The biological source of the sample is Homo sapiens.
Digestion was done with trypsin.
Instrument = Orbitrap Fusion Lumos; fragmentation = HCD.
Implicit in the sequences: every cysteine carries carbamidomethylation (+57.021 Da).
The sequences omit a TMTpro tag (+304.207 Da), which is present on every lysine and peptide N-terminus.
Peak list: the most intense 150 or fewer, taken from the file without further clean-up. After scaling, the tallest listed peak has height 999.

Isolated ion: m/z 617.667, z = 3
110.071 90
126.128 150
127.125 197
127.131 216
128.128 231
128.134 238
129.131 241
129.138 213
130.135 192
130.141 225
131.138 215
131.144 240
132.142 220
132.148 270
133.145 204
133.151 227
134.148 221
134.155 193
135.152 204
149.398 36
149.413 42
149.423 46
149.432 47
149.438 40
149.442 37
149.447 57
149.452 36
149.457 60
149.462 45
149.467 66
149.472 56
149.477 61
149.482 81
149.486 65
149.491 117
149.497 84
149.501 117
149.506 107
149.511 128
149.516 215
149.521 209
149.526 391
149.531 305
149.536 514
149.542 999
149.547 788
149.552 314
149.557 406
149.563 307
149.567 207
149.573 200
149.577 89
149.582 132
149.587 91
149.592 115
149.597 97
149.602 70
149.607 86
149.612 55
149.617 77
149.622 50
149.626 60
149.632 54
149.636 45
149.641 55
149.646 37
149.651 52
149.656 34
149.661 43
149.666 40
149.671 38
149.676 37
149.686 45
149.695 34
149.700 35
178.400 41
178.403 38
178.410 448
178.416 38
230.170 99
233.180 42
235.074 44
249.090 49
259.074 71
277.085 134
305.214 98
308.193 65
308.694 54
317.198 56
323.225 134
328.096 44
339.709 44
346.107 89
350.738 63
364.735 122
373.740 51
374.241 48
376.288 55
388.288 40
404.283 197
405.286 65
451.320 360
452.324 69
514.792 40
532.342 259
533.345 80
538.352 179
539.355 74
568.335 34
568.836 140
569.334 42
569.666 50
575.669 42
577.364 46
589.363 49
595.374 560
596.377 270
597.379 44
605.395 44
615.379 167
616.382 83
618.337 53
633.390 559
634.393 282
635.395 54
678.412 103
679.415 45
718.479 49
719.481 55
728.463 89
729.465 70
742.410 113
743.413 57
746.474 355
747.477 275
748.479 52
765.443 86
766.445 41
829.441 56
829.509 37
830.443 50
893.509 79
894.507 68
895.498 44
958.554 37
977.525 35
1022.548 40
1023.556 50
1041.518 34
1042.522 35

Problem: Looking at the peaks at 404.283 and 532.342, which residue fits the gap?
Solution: The distance between the peaks is 128.059, which fits the residue mass of glutamine (Q), 128.059.

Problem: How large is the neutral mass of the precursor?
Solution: (m/z − 1.00728) × 3 = 1849.979 Da.

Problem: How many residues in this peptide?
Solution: The peptide has 11 residues.

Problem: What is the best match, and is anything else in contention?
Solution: VQTIM(+15.99)ESM(+15.99)GSK
ID confidence: 99%

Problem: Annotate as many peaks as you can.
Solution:
126.128 reporter
127.125 reporter
127.131 reporter
128.128 reporter
128.134 reporter
129.131 reporter
129.138 reporter
130.135 reporter
130.141 reporter
131.138 reporter
131.144 reporter
132.142 reporter
132.148 reporter
133.145 reporter
133.151 reporter
134.148 reporter
134.155 reporter
135.152 reporter
305.214 tag ion
376.288 a1+
404.283 b1+
405.286 b1+ iso1
451.320 y1+
452.324 y1+ iso1
532.342 b2+
533.345 b2+ iso1
538.352 y2+
539.355 y2+ iso1
577.364 y3-H2O+
595.374 y3+
596.377 y3+ iso1
597.379 y3+ iso2
605.395 a3+
615.379 b3-H2O+
616.382 b3-H2O+ iso1
633.390 b3+
634.393 b3+ iso1
635.395 b3+ iso2
678.412 y4-CH4SO+
679.415 y4-CH4SO+ iso1
718.479 a4+
728.463 b4-H2O+
729.465 b4-H2O+ iso1
742.410 y4+
743.413 y4+ iso1
746.474 b4+
747.477 b4+ iso1
748.479 b4+ iso2
765.443 y5-CH4SO+
766.445 y5-CH4SO+ iso1
829.441 y5+
829.509 b5-CH4SO+
830.443 y5+ iso1
893.509 b5+
894.507 b5+ iso1
958.554 b6-CH4SO+
1022.548 b6+
1023.556 b6+ iso1
1041.518 y7-CH4SO+
1042.522 y7-CH4SO+ iso1

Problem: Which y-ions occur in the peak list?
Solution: y1, y2, y3, y4 and y5.

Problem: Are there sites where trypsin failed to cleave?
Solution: No.

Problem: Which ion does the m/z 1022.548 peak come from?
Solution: It is b6+ at m/z 1022.548: the first 6 residues (VQTIME), charge 1+.

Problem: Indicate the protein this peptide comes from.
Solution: ATPase PAAT (PAAT, Q9H8K7), residues 189 to 199.